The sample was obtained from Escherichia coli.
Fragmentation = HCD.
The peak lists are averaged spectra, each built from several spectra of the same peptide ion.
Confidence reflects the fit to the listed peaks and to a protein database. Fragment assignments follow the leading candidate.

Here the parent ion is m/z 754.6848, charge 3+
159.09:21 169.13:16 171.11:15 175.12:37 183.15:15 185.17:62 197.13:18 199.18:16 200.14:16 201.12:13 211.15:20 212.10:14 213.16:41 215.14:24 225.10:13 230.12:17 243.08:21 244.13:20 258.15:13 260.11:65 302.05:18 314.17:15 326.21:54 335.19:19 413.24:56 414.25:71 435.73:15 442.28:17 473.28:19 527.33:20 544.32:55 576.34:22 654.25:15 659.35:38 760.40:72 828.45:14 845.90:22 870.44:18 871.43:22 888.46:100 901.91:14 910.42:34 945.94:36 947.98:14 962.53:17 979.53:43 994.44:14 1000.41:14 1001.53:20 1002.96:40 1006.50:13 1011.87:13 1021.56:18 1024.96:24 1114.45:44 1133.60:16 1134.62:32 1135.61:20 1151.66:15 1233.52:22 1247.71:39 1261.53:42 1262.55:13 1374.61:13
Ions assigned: 888.46 is y8, 760.40 is y7, 544.32 is y5, 1114.45 is b10, 1261.53 is b11, 1002.96 is y17(2+), 659.35 is y6, 175.12 is y1, 945.94 is y16(2+), 910.42 is y15(2+), 1233.52 is a11, 871.43 is y8-NH3, 845.90 is y14(2+), 1001.53 is y9, 473.28 is y4, 870.44 is y8-H2O, 435.73 is y8-H2O(2+), 1000.41 is b9, 901.91 is y15-NH3(2+), 994.44 is y17-NH3(2+), 258.15 is b3, 1374.61 is b12
Sequence: SGLNAENYENFIQTDAAINR with a sodium ion in place of a proton (+21.982 Da) (unlocalised)
ID confidence: very high, 99%
Protein: Periplasmic serine endoprotease DegP (degP, P0C0V0)
Protein positions: 214-233